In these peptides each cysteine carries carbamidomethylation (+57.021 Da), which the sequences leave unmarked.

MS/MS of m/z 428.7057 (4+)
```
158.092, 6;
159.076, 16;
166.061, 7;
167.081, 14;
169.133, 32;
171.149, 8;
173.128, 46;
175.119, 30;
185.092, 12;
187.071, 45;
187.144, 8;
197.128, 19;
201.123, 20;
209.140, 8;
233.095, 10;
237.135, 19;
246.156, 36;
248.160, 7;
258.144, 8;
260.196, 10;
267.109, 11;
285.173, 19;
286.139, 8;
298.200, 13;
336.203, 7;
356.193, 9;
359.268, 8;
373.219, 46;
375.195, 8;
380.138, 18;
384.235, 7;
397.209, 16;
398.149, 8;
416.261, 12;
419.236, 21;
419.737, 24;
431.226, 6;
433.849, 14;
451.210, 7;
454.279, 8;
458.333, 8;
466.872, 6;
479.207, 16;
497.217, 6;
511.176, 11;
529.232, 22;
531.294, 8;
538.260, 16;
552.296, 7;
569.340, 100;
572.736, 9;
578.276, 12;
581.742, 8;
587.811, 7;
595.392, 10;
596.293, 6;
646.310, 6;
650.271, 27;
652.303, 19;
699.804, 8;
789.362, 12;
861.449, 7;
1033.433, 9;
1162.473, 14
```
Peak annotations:
- 175.119: y1 +R
- 246.156: y2 +A
- 375.195: y3 +E
- 538.260: y4 +Y
- 652.303: y5 +N
- 789.362: y6 +H
- 1033.433: y8 +ED
- 1162.473: y9 +E
- 581.742: y9++
- 650.271: y10++ +H
- 433.849: y10+++
- 699.804: y11++ +V
- 466.872: y11+++
- 158.092: y1-NH3
- 572.736: y9-H2O++
- 197.128: b2-H2O
- 187.144: a2
- 336.203: int. VVH
- 511.176: int. HEED
Rank 1: LTVVHEEDHNYEAR (99%)
Modified residues: none
Elemental formula: C73H110N22O26
Precursor error: -1.4 ppm
Bonds covered: 10 of 13
Source protein: Ribonuclease R (rnr, Q5LN82)
Organism: Ruegeria pomeroyi
Precursor neutral mass: 1710.794 Da

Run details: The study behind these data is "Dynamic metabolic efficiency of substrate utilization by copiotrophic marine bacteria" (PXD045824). The study covers Alteromonas macleodii and Ruegeria pomeroyi DSS-3. The sample: strain: DSS-3; material: cells; medium: acetate. Enzyme used for proteolysis: trypsin. Spectra from Orbitrap Fusion.